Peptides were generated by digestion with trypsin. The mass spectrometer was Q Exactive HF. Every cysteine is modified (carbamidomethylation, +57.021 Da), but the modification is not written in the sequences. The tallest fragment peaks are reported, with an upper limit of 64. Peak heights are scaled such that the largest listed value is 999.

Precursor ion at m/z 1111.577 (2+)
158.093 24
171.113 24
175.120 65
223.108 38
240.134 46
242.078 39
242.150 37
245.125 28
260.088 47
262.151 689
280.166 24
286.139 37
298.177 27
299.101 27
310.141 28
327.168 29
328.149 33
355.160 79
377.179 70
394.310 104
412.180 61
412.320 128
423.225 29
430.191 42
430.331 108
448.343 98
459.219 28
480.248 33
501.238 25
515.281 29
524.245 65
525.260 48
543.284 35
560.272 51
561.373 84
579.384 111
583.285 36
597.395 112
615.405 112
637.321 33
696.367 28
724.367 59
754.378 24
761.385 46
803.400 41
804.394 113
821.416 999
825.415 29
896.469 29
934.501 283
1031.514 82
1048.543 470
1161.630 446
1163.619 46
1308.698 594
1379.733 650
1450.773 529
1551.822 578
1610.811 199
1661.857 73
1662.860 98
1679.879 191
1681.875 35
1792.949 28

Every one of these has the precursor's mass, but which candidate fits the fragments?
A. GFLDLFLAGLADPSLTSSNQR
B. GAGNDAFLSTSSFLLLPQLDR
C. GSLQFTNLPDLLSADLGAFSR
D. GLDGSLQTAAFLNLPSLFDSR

D, peptide GLDGSLQTAAFLNLPSLFDSR. A count of matched b and y ions gives 2 for A, 1 for B, 3 for C and 19 for D.

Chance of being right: 99%
What each peak is:
ion	m/z
y1-NH3	158.09
b2	171.11
y1	175.12
internal-DGS-H2O	242.08
internal-LQ	242.15
y2-NH3	245.13
internal-DGS	260.09
y2	262.15
internal-LPS-H2O	280.17
b3	286.14
internal-LPS	298.18
y3	377.18
b5-H2O	412.18
b5	430.19
a6	515.28
y4	524.25
b6	543.28
internal-PSLFD	560.27
y6	724.37
b8-H2O	754.38
y7-H2O	803.40
y7-NH3	804.39
y7	821.42
b9-H2O	825.42
y8	934.50
y9-NH3	1031.51
y9	1048.54
y10	1161.63
y11	1308.70
y12	1379.73
y13	1450.77
y14	1551.82
y15-H2O	1661.86
y15-NH3	1662.86
y15	1679.88
b17-NH3	1681.88
y16	1792.95